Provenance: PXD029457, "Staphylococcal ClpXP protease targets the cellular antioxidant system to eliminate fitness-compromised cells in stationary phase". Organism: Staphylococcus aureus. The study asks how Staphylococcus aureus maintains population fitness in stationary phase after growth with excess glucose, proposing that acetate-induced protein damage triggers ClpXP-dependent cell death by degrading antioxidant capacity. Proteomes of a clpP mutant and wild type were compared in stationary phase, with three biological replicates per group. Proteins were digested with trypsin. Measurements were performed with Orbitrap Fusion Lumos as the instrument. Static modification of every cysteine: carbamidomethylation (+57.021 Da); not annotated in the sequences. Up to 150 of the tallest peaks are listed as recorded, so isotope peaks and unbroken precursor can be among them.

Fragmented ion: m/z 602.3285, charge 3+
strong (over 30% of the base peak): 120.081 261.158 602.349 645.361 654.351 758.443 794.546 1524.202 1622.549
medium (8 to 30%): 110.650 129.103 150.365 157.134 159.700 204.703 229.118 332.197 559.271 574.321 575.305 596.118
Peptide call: IDTQTLLDFLAELANK (highly likely)
Modified residues: none | Molecular formula: C81H133N19O27 | Calculated mass: 1803.9618 Da | Explained intensity: 56% | Bonds covered: 7 of 15 | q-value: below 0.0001 | Precursor neutral mass: 1803.964 Da | Residues the ladder does not order: I1-D2, T3-T5, L6-F9, E12-L13, N15-K16
Assigned peaks:
120.081 imm(F)
129.103 y1-H2O
229.118 b2
261.158 y2
332.197 y3
559.271 b5
574.321 y5
645.361 y6
654.351 b6-H2O
758.443 y7